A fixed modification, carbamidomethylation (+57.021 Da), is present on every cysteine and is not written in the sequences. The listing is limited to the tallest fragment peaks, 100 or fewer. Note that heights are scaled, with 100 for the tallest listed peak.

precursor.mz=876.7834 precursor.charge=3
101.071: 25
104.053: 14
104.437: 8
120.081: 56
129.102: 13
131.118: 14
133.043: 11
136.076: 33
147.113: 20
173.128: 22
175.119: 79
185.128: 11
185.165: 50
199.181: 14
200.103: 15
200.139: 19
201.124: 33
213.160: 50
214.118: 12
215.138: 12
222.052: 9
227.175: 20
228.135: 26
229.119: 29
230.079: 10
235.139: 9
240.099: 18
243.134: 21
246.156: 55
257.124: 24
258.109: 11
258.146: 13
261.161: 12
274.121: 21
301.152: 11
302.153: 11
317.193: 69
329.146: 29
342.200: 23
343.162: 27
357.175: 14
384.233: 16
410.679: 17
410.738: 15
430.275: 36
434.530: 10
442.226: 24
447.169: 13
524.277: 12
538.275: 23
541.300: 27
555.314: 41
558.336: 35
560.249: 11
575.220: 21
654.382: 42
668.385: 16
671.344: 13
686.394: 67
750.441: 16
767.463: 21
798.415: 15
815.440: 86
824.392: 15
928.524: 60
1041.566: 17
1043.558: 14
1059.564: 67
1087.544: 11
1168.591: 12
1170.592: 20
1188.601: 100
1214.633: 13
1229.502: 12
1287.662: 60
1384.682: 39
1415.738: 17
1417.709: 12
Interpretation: VILNDVISCAQQVEMLEQQLAAR
Match probability: 99%
PTMs: only the fixed ones; Theoretical neutral mass: 2627.3411 Da; Precursor mass error: -4.8 ppm; Intensity explained: 69%; Source protein: Cilia- and flagella-associated protein 206 (DPMN_068052, A0A9D3Z1G8); Precursor neutral mass: 2627.328 Da; Residues whose order the peaks leave open: V1-I2, L3-D5, S8-Q11
Peak annotations:
101.07 → Imm-Q
104.05 → Imm-M
133.04 → Imm-C(cam)
173.13 → int(IS-CO)
175.12 → y1
185.13 → int(LA)
185.17 → a2
199.18 → int(IL-CO)
200.10 → int(AQ)
200.14 → int(LN-CO)
201.12 → int(IS)
213.16 → b2
215.14 → int(LE-CO)
227.18 → int(IL)
228.14 → int(LN)
229.12 → int(VE)
230.08 → int(ND)
240.10 → int(EQ-H2O)
243.13 → int(LE)
246.16 → y2
257.12 → int(QQ)
258.11 → int(EQ)
317.19 → y3
329.15 → int(NDV)
343.16 → int(LND)
357.18 → int(QVE)
430.28 → y4
447.17 → int(SCAQ)
555.31 → b5
558.34 → y5
654.38 → b6
686.39 → y6
750.44 → b7-NH3
767.46 → b7
798.42 → y7-NH3
815.44 → y7
928.52 → y8
1059.56 → y9
1170.59 → y10-H2O
1188.60 → y10
1287.66 → y11
1415.74 → y12

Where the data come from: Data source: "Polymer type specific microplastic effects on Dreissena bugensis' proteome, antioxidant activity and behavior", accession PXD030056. Source species: Dreissena rostriformis bugensis. Sample conditions: material: digestive gland. Digestion was done with trypsin. Which instrument? Q Exactive HF-X.